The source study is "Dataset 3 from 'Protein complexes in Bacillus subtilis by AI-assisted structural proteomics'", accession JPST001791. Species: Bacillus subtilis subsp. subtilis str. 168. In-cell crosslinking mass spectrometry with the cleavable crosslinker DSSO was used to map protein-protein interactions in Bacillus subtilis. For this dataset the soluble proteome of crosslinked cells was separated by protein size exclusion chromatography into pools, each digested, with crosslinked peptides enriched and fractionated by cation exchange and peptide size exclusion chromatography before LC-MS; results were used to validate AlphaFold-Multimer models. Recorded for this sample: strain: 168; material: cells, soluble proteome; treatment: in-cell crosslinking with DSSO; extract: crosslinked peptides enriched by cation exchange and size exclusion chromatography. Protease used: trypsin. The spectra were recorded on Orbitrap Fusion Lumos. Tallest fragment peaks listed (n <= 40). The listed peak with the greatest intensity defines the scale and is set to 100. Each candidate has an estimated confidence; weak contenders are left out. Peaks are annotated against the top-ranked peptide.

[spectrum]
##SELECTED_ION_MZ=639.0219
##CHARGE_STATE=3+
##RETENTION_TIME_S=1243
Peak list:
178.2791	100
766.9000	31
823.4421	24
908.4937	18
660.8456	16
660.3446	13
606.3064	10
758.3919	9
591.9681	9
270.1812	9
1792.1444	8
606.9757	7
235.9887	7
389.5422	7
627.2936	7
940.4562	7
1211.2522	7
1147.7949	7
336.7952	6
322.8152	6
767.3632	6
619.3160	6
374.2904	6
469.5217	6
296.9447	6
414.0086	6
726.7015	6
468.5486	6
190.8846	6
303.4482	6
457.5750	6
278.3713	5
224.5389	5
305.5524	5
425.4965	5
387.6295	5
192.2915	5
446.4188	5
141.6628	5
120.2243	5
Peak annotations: y12++ at 660.34; y14++ +NV at 766.90; y15++ +L at 823.44; y17++ +GL at 908.49; b3 +VGL at 270.18; y14-NH3++ at 758.39; y12++ 13C at 660.85
Ranking:
1. VGLLNVGTEDKKGNELTK: 60%